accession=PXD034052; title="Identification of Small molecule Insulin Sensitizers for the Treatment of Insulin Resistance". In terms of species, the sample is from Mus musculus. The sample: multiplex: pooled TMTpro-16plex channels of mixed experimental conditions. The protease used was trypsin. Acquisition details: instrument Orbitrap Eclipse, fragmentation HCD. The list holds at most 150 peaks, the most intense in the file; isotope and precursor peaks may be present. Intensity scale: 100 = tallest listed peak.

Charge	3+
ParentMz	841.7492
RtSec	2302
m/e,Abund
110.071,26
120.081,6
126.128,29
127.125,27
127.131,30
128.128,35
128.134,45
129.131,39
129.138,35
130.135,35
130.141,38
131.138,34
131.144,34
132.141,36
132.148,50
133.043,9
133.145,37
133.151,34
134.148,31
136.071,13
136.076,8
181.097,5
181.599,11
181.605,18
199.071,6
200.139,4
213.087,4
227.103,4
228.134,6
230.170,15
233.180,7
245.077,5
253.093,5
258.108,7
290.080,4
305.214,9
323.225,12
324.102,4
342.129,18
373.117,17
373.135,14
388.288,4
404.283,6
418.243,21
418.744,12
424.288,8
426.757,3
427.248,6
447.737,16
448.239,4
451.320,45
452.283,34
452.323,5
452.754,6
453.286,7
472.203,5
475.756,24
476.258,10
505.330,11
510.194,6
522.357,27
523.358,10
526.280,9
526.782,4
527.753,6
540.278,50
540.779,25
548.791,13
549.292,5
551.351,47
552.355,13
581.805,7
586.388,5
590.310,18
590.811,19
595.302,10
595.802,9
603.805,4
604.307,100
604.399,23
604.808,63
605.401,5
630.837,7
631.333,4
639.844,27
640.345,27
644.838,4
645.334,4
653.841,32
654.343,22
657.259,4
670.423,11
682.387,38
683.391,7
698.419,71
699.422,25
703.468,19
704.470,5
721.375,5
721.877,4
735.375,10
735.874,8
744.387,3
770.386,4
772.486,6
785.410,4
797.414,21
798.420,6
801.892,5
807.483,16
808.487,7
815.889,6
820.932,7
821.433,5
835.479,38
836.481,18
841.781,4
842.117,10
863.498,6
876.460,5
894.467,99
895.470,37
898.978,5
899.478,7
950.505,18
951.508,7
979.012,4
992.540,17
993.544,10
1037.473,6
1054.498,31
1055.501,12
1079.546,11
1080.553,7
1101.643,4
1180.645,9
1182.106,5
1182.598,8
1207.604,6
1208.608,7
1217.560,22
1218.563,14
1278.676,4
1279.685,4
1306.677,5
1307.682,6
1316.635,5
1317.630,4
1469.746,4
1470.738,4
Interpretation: (tmtpro)-FVFHN(deam)EQVYC(cam)PDC(cam)AK(tmtpro)
How sure: almost certain
Modifications: a TMTpro tag on the N-terminus, deamidation on N5, carbamidomethylation on C10, carbamidomethylation on C13 and a TMTpro tag on K15; Molecular formula: C101[13C]14H169N23[15N]4O32S2; Monoisotopic mass: 2522.2219 Da; Precursor error: +1.5 ppm; Intensity explained: 80%; Protein: Four and a half LIM domains protein 1 (Fhl1, P97447); Protein positions: 264-278; Taxon: Mus musculus; Order not fixed by the main ion series: none
Peak annotations: 110.071 = H immonium, 120.081 = F immonium, 126.128 = reporter ion, 127.125 = reporter ion, 127.131 = reporter ion, 128.128 = reporter ion, 128.134 = reporter ion, 129.131 = reporter ion, 129.138 = reporter ion, 130.135 = reporter ion, 130.141 = reporter ion, 131.138 = reporter ion, 131.144 = reporter ion, 132.141 = reporter ion, 132.148 = reporter ion, 133.043 = C(cam) immonium, 133.145 = reporter ion, 133.151 = reporter ion, 134.148 = reporter ion, 136.076 = Y immonium, 200.139 = int. QV-CO, 213.087 = int. PD, 228.134 = int. QV, 245.077 = int. N(deam)E, 253.093 = int. HN(deam), 258.108 = int. EQ, 305.214 = tag ion, 324.102 = int. YC(cam), 373.117 = int. C(cam)PD, 373.135 = int. N(deam)EQ, 418.243 = b4^2, 418.744 = b4^2 iso1, 424.288 = a1, 447.737 = y5^2, 448.239 = y5^2 iso1, 451.320 = y1, 452.283 = b1, 452.323 = y1 iso1, 453.286 = b1 iso1, 472.203 = int. N(deam)EQV, 475.756 = b5^2, 476.258 = b5^2 iso1, 505.330 = y2-NH3, 510.194 = int. HN(deam)EQ, 522.357 = y2, 523.358 = y2 iso1, 527.753 = y6^2, 540.278 = b6^2, 540.779 = b6^2 iso1, 551.351 = b2, 552.355 = b2 iso1, 595.302 = b7-H2O^2, 595.802 = b7-H2O^2 iso1, 604.307 = b7^2, 604.808 = b7^2 iso1, 644.838 = b8-H2O^2, 645.334 = b8-H2O^2 iso1, 653.841 = b8^2, 654.343 = b8^2 iso1, 670.423 = a3, 682.387 = y3, 683.391 = y3 iso1, 698.419 = b3, 699.422 = b3 iso1, 735.375 = b9^2, 735.874 = b9^2 iso1, 797.414 = y4, 798.420 = y4 iso1, 807.483 = a4, 808.487 = a4 iso1, 835.479 = b4, 836.481 = b4 iso1, 876.460 = y5-H2O, 894.467 = y5, 895.470 = y5 iso1, 950.505 = b5, 951.508 = b5 iso1, 1037.473 = y6-NH3, 1054.498 = y6, 1055.501 = y6 iso1, 1079.546 = b6, 1080.553 = b6 iso1, 1207.604 = b7, 1208.608 = b7 iso1, 1217.560 = y7, 1218.563 = y7 iso1, 1278.676 = a8, 1279.685 = a8 iso1, 1306.677 = b8, 1307.682 = b8 iso1, 1316.635 = y8, 1317.630 = y8 iso1, 1469.746 = b9, 1470.738 = b9 iso1